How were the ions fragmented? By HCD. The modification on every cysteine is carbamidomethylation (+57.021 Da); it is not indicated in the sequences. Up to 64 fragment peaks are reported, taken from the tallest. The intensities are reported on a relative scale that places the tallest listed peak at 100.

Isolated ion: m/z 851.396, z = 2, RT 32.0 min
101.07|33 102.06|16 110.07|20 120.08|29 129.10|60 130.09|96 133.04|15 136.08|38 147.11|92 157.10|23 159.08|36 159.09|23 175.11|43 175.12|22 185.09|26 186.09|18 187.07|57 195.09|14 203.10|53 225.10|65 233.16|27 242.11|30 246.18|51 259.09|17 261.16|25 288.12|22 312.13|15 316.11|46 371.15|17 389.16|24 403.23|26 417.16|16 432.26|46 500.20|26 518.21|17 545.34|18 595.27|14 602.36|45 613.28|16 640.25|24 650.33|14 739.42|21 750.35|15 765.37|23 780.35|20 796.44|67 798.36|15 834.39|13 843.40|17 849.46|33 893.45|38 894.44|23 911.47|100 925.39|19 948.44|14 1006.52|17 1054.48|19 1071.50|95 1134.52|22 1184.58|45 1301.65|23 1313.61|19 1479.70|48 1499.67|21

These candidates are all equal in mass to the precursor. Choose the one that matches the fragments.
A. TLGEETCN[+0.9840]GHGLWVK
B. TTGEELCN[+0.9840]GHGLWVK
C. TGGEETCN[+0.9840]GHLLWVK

B: TTGEELCN[+0.9840]GHGLWVK. Tally of matched b and y ions: 9 for A, 16 for B and 5 for C.

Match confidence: 0.99
Ions assigned:
y1	147.11
y2	246.18
y3	432.26
y4	545.34
y5	602.36
y6	739.42
y7	796.44
y8	911.47
y9	1071.50
y10	1184.58
y11	1313.61
y13	1499.67
y13++	750.35
b2	203.10
b4	389.16
b5	518.21
y1-H2O	129.10
y1-NH3	130.09
y8-NH3	894.44
y9-NH3	1054.48
b2-H2O	185.09
b3-H2O	242.11
b4-H2O	371.15
b5-H2O	500.20
b6-H2O	613.28
a2	175.11
internal-TG	159.08
internal-GE	187.07
internal-GH	195.09
internal-EE	259.09
internal-TGE	288.12
internal-GEE	316.11
internal-TGEE	417.16
E immonium	102.06
H immonium	110.07
C(cam) immonium	133.04
W immonium	159.09